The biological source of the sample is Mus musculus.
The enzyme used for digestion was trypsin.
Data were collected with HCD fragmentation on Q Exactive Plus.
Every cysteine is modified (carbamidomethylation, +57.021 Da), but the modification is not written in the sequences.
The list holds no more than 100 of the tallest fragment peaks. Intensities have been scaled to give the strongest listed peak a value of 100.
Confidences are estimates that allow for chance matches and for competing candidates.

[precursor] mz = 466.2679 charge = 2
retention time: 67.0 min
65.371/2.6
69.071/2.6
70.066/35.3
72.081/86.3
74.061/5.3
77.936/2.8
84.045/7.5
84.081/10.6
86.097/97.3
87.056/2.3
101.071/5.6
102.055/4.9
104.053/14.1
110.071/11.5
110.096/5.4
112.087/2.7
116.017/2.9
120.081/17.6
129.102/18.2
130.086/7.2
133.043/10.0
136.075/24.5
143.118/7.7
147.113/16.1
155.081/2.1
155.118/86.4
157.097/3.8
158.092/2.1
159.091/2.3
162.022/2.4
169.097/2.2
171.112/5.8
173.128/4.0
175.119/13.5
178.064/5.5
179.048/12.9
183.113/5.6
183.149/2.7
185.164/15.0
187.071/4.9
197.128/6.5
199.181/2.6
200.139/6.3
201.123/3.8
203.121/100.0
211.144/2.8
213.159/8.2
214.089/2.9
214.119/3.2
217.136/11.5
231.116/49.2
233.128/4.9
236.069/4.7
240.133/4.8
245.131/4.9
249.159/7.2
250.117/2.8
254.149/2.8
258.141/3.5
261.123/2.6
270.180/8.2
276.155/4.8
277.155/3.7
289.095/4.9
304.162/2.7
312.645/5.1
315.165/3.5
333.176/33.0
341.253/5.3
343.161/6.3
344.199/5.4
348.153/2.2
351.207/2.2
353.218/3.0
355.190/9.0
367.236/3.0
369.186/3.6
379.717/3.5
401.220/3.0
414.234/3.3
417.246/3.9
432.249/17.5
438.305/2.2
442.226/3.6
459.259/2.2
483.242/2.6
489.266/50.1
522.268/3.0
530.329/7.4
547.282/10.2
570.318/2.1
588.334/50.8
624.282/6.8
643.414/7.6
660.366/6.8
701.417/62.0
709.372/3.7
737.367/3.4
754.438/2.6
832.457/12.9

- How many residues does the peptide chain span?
  Length: 9 residues.

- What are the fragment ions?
  72.081  V immonium
84.045  E-H2O immonium
84.081  K-NH3 immonium
86.097  L/I immonium
102.055  E immonium
104.053  M immonium
129.102  y1-H2O
130.086  y1-NH3
147.113  y1
157.097  int. VG
185.164  int. IV-CO
187.071  int. GE
203.121  a2
213.159  int. IV
214.119  int. GVG
217.136  int. MI-CO
231.116  b2
245.131  int. MI
258.141  y2-H2O
270.180  int. IVG
276.155  y2
315.165  y3-H2O
333.176  y3
343.161  int. GVGE
344.199  b3
401.220  int. MIVG
414.234  y4-H2O
432.249  y4
489.266  y5
570.318  y6-H2O
588.334  y6
701.417  y7
832.457  y8

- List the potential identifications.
  VMIVGVGEK (very high)

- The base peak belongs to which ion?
  m/z 203.121 = a2; the first 2 residues (VM), charge 1+, minus CO.

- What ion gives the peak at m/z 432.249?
  m/z 432.249 is due to y4, that is, the last 4 residues (VGEK), charge 1+.

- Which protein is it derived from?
  ATP synthase F(1) complex subunit gamma, mitochondrial (Atp5f1c, Q91VR2), residues 128 to 136.

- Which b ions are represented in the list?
  b2 and b3.